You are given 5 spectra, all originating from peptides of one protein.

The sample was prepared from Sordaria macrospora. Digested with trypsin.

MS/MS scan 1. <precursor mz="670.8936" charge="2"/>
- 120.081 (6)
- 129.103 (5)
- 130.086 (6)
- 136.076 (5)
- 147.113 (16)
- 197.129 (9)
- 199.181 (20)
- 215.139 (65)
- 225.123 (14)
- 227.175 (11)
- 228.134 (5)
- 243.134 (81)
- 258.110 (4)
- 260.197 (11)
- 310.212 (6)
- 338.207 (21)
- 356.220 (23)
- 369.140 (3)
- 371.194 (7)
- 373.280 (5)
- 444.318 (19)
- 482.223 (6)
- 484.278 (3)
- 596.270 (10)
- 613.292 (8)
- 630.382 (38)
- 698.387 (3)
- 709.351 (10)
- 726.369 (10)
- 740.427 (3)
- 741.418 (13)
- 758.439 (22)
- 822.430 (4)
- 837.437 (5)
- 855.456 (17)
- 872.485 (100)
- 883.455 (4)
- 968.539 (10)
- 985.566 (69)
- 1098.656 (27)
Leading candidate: ELLLNQGEALIK
Reliability: 99%
Peak labels:
- 129.103: y1-H2O
- 130.086: y1-NH3
- 147.113: y1
- 199.181: internal LL-CO
- 215.139: a2
- 225.123: b2-H2O
- 227.175: internal LL
- 228.134: internal LN
- 243.134: b2
- 258.110: internal GEA
- 260.197: y2
- 338.207: b3-H2O
- 356.220: b3
- 371.194: internal GEAL
- 373.280: y3
- 444.318: y4
- 484.278: y9-H2O²⁺
- 630.382: y6
- 740.427: y7-H2O
- 741.418: y7-NH3
- 758.439: y7
- 855.456: y8-NH3
- 872.485: y8
- 968.539: y9-NH3
- 985.566: y9
- 1098.656: y10

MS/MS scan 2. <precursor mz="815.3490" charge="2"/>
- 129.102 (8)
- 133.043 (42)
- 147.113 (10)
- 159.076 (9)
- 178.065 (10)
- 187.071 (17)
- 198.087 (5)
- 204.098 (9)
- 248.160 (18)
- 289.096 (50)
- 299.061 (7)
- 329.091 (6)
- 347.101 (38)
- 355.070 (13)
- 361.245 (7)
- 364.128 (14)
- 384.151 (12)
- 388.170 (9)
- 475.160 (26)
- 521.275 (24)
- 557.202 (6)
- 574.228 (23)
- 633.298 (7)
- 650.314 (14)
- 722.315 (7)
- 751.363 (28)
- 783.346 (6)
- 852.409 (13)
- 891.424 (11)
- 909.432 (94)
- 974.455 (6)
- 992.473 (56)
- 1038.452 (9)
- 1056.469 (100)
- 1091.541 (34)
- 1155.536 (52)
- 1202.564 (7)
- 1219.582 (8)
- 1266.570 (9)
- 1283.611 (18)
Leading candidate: DAC(+57.02)QVM(+15.99)GTTEC(+57.02)LTK
Reliability: 99%
Peak labels:
- 129.102: y1-H2O
- 133.043: imm. C(cam)
- 147.113: y1
- 159.076: a2
- 187.071: b2
- 248.160: y2
- 289.096: internal C(+57.02)Q
- 329.091: b3-H2O
- 347.101: b3
- 361.245: y3
- 475.160: b4
- 521.275: y4
- 557.202: b5-NH3
- 574.228: b5
- 650.314: y5
- 722.315: y12²⁺
- 751.363: y6
- 783.346: p-CH4SO²⁺
- 852.409: y7
- 891.424: y8-H2O
- 909.432: y8
- 992.473: y9-CH4SO
- 1038.452: y9-H2O
- 1056.469: y9
- 1091.541: y10-CH4SO
- 1155.536: y10
- 1266.570: y11-NH3

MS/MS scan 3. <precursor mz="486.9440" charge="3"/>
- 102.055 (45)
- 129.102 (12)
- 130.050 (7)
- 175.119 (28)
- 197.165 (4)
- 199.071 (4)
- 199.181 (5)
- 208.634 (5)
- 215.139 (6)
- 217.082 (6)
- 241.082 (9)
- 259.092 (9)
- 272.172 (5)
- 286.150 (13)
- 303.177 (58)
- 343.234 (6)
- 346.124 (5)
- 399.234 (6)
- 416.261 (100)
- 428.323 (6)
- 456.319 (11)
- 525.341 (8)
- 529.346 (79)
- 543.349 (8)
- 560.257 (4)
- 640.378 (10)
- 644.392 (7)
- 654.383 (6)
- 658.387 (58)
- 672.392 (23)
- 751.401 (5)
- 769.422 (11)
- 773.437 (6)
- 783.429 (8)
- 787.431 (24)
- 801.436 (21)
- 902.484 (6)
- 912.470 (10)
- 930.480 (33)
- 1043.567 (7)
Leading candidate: KITLSEEELIQR
Reliability: 99%
Peak labels:
- 102.055: imm. E
- 175.119: y1
- 199.071: internal SE-H2O
- 208.634: y3²⁺
- 215.139: internal IT
- 217.082: internal SE
- 241.082: internal EE-H2O
- 259.092: internal EE
- 286.150: y2-NH3
- 303.177: y2
- 343.234: b3
- 346.124: internal SEE
- 399.234: y3-NH3
- 416.261: y3
- 428.323: a4
- 456.319: b4
- 525.341: b5-H2O
- 529.346: y4
- 543.349: b5
- 640.378: y5-H2O
- 654.383: b6-H2O
- 658.387: y5
- 672.392: b6
- 769.422: y6-H2O
- 773.437: a7
- 783.429: b7-H2O
- 787.431: y6
- 801.436: b7
- 902.484: a8
- 912.470: b8-H2O
- 930.480: b8
- 1043.567: b9

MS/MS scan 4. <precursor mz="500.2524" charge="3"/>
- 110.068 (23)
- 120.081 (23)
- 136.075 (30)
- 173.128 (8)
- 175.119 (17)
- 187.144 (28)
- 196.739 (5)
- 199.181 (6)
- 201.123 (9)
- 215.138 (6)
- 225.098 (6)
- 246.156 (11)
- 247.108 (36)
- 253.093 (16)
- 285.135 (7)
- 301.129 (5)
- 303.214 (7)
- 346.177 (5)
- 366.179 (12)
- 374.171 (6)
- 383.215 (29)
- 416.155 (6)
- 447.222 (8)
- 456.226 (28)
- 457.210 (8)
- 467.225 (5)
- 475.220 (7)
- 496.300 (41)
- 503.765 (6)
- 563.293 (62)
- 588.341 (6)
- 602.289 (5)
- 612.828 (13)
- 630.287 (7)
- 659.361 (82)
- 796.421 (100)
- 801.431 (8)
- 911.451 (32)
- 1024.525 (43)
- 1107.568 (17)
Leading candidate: (-17.03)-QYVTLDHYIHAR
Reliability: 99%
Peak labels:
- 136.075: imm. Y
- 173.128: internal VT-CO
- 175.119: y1
- 187.144: internal TL-CO
- 201.123: internal VT
- 215.138: internal TL
- 225.098: internal DH-CO
- 246.156: y2
- 247.108: a2
- 253.093: internal DH
- 301.129: internal HY
- 346.177: a3
- 366.179: internal LDH
- 374.171: b3
- 383.215: y3
- 416.155: internal DHY
- 447.222: y7-H2O²⁺
- 456.226: y7²⁺
- 457.210: b4-H2O
- 467.225: internal TLDH
- 475.220: b4
- 496.300: y4
- 503.765: y8-H2O²⁺
- 563.293: y9²⁺
- 612.828: y10²⁺
- 659.361: y5
- 796.421: y6
- 911.451: y7
- 1024.525: y8
- 1107.568: y9-H2O

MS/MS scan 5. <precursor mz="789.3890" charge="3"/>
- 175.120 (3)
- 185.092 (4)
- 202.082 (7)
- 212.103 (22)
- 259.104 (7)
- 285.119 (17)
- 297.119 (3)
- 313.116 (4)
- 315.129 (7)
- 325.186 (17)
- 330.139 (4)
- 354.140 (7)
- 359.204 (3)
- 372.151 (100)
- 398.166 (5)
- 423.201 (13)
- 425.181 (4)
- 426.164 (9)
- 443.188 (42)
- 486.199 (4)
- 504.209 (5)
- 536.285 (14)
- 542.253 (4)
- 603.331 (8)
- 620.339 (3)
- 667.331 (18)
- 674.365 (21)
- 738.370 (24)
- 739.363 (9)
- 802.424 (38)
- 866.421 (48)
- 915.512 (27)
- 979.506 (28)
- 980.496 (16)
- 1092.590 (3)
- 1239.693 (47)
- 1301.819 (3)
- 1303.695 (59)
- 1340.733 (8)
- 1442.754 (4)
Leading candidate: (+42.01)-ASNGAVDGFTTPNILQAMLTM(+15.99)R
Reliability: 99%
Peak labels:
- 175.120: y1
- 202.082: internal SN
- 212.103: y3²⁺
- 259.104: internal SNG
- 297.119: b3-H2O
- 315.129: b3
- 325.186: internal PNI
- 330.139: internal SNGA
- 354.140: b4-H2O
- 359.204: y3-CH4SO
- 372.151: b4
- 423.201: y3
- 425.181: b5-H2O
- 426.164: b5-NH3
- 443.188: b5
- 536.285: y4
- 542.253: b6
- 603.331: y5-CH4SO
- 667.331: y5
- 674.365: y6-CH4SO
- 738.370: y6
- 802.424: y7-CH4SO
- 866.421: y7
- 915.512: y8-CH4SO
- 979.506: y8
- 1092.590: y9
- 1239.693: y11-CH4SO
- 1303.695: y11
- 1340.733: y12-CH4SO

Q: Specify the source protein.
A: Importin N-terminal domain-containing protein (SMACR_00993, A0A8S8ZHG6).

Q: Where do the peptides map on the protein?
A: ASNGAVDGFTTPNILQAMLTMR (2-23), KITLSEEELIQR (163-174), QYVTLDHYIHAR (348-359), DACQVMGTTECLTK (414-427), ELLLNQGEALIK (851-862).

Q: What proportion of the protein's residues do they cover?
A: covered=72; length=972 residues; coverage=7%